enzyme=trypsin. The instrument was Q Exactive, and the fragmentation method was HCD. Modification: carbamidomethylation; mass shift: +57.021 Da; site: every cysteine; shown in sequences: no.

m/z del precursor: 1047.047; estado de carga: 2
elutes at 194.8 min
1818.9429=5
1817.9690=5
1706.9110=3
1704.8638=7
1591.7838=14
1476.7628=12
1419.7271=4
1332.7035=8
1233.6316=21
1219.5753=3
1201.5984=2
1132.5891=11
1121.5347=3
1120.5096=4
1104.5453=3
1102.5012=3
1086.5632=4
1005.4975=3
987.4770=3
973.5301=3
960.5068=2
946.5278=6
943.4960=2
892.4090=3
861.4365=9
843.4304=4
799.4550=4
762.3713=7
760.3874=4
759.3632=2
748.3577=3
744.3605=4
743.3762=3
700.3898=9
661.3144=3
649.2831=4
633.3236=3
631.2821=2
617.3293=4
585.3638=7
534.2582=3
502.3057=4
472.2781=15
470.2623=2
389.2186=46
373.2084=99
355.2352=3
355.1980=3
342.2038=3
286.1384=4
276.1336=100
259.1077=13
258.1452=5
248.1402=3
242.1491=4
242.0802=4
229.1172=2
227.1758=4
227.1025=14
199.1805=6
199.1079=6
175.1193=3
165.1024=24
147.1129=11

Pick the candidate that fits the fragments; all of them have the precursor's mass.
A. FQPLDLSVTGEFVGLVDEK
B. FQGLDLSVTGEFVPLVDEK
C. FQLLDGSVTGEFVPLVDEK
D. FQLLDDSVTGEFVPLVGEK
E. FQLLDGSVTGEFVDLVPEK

It's E: FQLLDGSVTGEFVDLVPEK.

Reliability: firm, 99%
Fragment ions:
- 147.1129: y1
- 199.1079: internal PE-CO
- 199.1805: internal LL-CO
- 227.1025: internal PE
- 227.1758: internal LL
- 229.1172: internal LD
- 242.1491: internal QL
- 248.1402: a2
- 258.1452: y2-H2O
- 259.1077: b2-NH3
- 276.1336: b2
- 286.1384: internal LDG
- 342.2038: internal LLD
- 355.1980: y3-H2O
- 355.2352: internal QLL
- 373.2084: y3
- 389.2186: b3
- 470.2623: internal QLLD
- 472.2781: y4
- 502.3057: b4
- 585.3638: y5
- 617.3293: b5
- 700.3898: y6
- 743.3762: b7-H2O
- 744.3605: b7-NH3
- 799.4550: y7
- 843.4304: b8-NH3
- 943.4960: b9-H2O
- 946.5278: y8
- 1132.5891: y10
- 1233.6316: y11
- 1332.7035: y12
- 1419.7271: y13
- 1476.7628: y14
- 1591.7838: y15
- 1704.8638: y16
- 1817.9690: y17